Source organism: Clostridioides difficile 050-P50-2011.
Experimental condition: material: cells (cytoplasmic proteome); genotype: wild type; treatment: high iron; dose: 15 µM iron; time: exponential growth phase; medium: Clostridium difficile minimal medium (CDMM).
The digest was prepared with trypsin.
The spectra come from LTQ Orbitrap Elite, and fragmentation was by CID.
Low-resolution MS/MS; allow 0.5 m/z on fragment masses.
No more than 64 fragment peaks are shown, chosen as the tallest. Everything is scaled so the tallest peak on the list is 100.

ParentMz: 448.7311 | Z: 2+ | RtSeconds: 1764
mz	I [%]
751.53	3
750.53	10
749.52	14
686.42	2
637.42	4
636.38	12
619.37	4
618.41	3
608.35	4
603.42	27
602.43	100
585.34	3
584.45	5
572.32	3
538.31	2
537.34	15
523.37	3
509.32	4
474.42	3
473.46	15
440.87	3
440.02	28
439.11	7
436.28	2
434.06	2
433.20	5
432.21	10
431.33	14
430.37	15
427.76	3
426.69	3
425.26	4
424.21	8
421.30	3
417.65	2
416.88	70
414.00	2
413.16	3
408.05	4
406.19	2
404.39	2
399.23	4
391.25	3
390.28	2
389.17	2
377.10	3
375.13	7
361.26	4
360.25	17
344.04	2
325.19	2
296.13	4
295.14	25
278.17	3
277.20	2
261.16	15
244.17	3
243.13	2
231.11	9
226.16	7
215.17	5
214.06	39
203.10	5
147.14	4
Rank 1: FM(+15.99)EIVNK
Est. probability: 0.99
Formula: C40H65N9O12S; Calculated monoisotopic mass: 895.4473 Da; Precursor error: +0.3 ppm; Intensity explained: 53%; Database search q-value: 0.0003; Neutral mass: 895.448 Da; Residues the ladder does not order: none
Fragment ions: 147.14 [y1+]; 261.16 [y2+]; 360.25 [y3+]; 473.46 [y4+]; 602.43 [y5+]; 749.52 [y6+]; 295.14 [b2+]; 424.21 [b3+]; 537.34 [b4+]; 636.38 [b5+]; 244.17 [y2-NH3+]; 584.45 [y5-H2O+]; 277.20 [b2-H2O+]; 406.19 [b3-H2O+]; 618.41 [b5-H2O+]; 509.32 [a4+]; 608.35 [a5+]; 440.02 [parent-H2O++]; 361.26 [y3+ isotope]; 474.42 [y4+ isotope]; 538.31 [b4+ isotope]; 603.42 [y5+ isotope]; 637.42 [b5+ isotope]